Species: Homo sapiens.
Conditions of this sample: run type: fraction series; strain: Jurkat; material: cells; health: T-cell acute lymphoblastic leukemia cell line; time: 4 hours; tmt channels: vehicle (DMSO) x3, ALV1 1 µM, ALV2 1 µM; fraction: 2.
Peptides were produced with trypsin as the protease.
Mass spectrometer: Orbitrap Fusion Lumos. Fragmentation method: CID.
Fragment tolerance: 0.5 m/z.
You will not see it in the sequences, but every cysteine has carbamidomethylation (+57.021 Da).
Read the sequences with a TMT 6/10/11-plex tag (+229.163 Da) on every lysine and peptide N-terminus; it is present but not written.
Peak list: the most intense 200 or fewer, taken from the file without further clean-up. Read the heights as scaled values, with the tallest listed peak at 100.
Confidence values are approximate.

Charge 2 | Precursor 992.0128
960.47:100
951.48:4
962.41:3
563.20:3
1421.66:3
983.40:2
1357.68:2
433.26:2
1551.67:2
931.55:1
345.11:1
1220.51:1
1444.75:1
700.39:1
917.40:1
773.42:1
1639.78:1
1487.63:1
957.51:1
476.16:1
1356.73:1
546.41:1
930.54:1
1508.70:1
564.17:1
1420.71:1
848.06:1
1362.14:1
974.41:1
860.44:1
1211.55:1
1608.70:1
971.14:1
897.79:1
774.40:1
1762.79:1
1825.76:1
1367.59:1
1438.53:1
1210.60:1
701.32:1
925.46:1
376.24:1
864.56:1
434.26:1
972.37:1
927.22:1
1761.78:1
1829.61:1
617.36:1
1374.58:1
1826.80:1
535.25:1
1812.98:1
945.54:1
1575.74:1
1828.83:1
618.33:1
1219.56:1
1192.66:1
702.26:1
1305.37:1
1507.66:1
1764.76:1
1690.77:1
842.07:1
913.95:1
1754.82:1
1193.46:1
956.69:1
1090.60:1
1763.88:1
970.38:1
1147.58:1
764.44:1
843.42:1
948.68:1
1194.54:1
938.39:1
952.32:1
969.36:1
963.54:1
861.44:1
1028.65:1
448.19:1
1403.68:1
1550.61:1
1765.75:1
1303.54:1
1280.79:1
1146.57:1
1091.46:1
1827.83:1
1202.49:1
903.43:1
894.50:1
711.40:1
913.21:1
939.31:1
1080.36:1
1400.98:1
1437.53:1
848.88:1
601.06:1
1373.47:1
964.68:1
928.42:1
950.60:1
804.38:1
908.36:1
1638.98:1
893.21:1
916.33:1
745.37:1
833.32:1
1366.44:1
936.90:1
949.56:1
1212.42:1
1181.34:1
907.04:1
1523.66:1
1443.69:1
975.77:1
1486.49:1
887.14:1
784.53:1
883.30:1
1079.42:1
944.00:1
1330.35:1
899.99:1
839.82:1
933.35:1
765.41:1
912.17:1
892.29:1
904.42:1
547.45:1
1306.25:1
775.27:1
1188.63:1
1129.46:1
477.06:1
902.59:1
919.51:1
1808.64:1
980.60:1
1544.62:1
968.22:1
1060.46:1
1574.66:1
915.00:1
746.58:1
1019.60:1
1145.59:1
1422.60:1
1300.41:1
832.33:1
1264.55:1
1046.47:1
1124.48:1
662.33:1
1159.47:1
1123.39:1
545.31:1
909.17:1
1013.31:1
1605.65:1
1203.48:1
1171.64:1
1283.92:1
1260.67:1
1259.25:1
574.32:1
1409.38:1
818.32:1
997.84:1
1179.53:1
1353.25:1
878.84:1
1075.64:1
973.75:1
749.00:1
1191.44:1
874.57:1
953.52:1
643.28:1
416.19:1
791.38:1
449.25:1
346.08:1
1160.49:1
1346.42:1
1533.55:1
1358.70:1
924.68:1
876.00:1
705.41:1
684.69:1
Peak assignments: b3+ +DMS = 563.20, b3+ isotope = 564.17
Potential peptides:
  DMSPLSETEM(ox)ALGK: highly likely
Calculated monoisotopic mass: 1982.0106 Da; Mass error: +0.2 ppm; Matched intensity: 2%; Backbone bonds with an ion: 1 of 13; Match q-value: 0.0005; Stretches of unproven order: D1-S3, P4-K14